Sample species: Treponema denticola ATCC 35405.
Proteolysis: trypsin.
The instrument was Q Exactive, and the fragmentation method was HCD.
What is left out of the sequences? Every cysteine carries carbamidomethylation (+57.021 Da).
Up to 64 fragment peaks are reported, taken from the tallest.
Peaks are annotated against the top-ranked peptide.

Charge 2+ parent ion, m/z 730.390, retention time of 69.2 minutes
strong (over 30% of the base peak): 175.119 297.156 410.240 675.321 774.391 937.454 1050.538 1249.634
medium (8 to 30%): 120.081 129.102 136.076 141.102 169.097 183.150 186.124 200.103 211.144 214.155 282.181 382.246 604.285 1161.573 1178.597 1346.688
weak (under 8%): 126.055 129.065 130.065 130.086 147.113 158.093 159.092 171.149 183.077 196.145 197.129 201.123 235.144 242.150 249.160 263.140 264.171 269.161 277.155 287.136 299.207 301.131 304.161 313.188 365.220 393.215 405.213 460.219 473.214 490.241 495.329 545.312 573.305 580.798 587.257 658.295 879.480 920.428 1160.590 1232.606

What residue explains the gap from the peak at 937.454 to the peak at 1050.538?
Gap: 113.084 | Match: leucine or isoleucine (L/I) | Residue mass: 113.084

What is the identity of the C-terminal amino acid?
Arginine (R).

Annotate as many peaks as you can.
175.119 [y1] | 304.161 [y2] | 490.241 [y3] | 604.285 [y4] | 675.321 [y5] | 774.391 [y6] | 937.454 [y7] | 1050.538 [y8] | 1178.597 [y9] | 1249.634 [y10] | 1346.688 [y11] | 211.144 [b2] | 282.181 [b3] | 410.240 [b4] | 158.093 [y1-NH3] | 287.136 [y2-NH3] | 473.214 [y3-NH3] | 587.257 [y4-NH3] | 658.295 [y5-NH3] | 920.428 [y7-NH3] | 1160.590 [y9-H2O] | 1161.573 [y9-NH3] | 580.798 [y9-H2O^2+] | 1232.606 [y10-NH3] | 264.171 [b3-H2O] | 393.215 [b4-NH3] | 183.150 [a2] | 382.246 [a4] | 141.102 [int PA-CO] | 169.097 [int PA] | 200.103 [int AQ] | 214.155 [int QI-CO] | 235.144 [int YV-CO] | 242.150 [int QI] | 249.160 [int IY-CO] | 263.140 [int YV] | 277.155 [int IY] | 297.156 [int PAQ] | 301.131 [int NW] | 313.188 [int AQI] | 405.213 [int QIY] | 573.305 [int PAQIY] | 136.076 [imm. Y] | 159.092 [imm. W]

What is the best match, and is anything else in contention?
IPAQIYVANWER - confident

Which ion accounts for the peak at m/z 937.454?
The ion y7 gives the peak at m/z 937.454; it corresponds to the last 7 residues (YVANWER), charge 1+.

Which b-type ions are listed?
b2, b3 and b4.